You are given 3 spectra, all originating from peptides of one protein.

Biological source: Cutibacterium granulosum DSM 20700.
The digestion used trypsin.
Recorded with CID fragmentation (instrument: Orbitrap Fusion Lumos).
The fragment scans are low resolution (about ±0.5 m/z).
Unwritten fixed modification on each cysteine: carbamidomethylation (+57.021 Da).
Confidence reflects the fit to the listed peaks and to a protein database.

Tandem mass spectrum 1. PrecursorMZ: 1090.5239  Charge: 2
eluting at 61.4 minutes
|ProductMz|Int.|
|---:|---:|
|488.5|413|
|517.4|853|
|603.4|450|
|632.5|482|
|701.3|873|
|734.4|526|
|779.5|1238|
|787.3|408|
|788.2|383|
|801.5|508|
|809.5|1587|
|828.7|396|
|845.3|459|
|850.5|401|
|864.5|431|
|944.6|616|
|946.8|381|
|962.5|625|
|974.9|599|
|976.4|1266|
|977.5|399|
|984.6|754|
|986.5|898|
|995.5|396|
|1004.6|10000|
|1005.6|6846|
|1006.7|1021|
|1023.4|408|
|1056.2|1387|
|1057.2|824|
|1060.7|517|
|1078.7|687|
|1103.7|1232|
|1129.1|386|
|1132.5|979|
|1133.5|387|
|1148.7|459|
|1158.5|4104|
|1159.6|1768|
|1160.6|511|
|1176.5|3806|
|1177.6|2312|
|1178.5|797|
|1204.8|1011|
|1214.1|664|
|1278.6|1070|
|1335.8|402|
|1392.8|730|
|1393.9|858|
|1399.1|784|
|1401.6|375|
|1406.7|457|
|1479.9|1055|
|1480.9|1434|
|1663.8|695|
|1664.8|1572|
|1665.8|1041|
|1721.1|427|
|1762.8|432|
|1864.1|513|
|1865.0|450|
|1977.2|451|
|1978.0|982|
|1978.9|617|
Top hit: VDEGYHSGMTVPGAFDSLIGK
Confidence in the match: near certain
Assignments: 1004.6 [y10], 1005.6 [y10 13C], 1158.5 [b11-H2O], 1176.5 [b11], 1177.6 [b11 13C], 1159.6 [b11-H2O 13C], 976.4 [b9], 779.5 [y7], 1103.7 [y11], 1479.9 [y15], 1204.8 [y12], 986.5 [y10-H2O], 701.3 [b6], 517.4 [y5], 1392.8 [y14], 1663.8 [b16], 1864.1 [b18], 632.5 [y6], 845.3 [b8], 1977.2 [b19], 1865.0 [b18 13C], 1335.8 [y13], 850.5 [y8], 977.5 [b9 13C], 1401.6 [b14]

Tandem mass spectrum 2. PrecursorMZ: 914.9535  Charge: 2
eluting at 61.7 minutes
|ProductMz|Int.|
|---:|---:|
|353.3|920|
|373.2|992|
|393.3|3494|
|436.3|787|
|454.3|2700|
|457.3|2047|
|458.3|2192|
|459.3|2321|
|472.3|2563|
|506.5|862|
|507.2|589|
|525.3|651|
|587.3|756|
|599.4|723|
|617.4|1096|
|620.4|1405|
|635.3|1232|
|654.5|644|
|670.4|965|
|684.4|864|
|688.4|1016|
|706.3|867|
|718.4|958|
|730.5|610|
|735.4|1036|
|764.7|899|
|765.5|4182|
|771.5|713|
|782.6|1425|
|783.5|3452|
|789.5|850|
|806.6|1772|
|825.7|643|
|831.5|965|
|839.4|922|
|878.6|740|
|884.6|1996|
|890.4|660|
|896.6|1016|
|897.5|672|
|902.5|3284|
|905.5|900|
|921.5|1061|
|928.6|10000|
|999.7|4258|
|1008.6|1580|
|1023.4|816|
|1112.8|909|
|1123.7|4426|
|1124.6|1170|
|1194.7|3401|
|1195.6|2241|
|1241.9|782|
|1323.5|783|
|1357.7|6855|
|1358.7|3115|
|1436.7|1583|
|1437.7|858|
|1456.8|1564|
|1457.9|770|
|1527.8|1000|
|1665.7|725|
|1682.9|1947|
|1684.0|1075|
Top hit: TSIAVYADSDADNLFVK
Confidence in the match: near certain
Assignments: 1357.7 [y12], 1123.7 [y10], 393.3 [y3], 1194.7 [y11], 1358.7 [y12 13C], 454.3 [b5-H2O], 472.3 [b5], 1195.6 [y11 13C], 1682.9 [b16], 806.6 [y7], 1436.7 [b14], 1008.6 [y9], 1456.8 [y13], 620.4 [y5], 635.3 [b6], 1124.6 [y10 13C], 617.4 [b6-H2O], 1684.0 [b16 13C], 921.5 [y8], 735.4 [y6], 688.4 [b7-H2O], 1527.8 [y14], 373.2 [b4], 670.4 [y12-H2O++], 718.4 [y6-NH3], 764.7 [y14++], 706.3 [b7], 506.5 [y4], 1437.7 [b14 13C], 789.5 [y7-NH3], 1323.5 [b13], 1457.9 [y13 13C], 1665.7 [b16-NH3], 890.4 [b9-H2O]

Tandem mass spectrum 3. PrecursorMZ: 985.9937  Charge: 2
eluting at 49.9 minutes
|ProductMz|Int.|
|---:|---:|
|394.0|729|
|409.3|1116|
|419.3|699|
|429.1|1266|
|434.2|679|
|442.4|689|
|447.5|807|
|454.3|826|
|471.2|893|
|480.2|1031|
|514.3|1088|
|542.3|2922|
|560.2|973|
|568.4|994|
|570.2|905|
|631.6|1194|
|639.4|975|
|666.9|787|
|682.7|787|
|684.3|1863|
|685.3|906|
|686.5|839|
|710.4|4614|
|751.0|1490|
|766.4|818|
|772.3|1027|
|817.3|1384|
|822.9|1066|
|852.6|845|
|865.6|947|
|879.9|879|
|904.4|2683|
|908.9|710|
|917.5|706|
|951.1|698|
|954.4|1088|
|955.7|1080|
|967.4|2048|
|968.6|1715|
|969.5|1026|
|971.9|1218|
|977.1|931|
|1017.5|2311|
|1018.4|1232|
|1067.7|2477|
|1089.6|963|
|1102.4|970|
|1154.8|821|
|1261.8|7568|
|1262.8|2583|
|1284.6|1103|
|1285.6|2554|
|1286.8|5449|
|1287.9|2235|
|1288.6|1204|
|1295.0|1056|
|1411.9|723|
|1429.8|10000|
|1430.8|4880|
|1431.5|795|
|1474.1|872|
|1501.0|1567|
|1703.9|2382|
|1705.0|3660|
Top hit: LVEEAPAPFLSQEQQER
Confidence in the match: near certain
Assignments: 1429.8 [y12], 1261.8 [y10], 1430.8 [y12 13C], 710.4 [b7], 542.3 [b5], 904.4 [y7], 1262.8 [y10 13C], 1067.7 [b10], 1017.5 [y8], 1501.0 [y13], 751.0 [y13++], 817.3 [y6], 1018.4 [y8 13C], 631.6 [y10++], 514.3 [a5], 954.4 [b9], 639.4 [b6], 560.2 [y4], 977.1 [precursor-H2O++], 471.2 [b4], 879.9 [y15++], 1154.8 [b11], 666.9 [y11++], 682.7 [a7]

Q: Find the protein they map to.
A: biotin carboxylase (H641_06855, U1F989).

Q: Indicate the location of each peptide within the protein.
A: TSIAVYADSDADNLFVK (30-46), LVEEAPAPFLSQEQQER (241-257), VDEGYHSGMTVPGAFDSLIGK (369-389).

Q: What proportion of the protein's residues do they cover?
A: Residues covered: 55; residues in the protein: 591; coverage: 9%.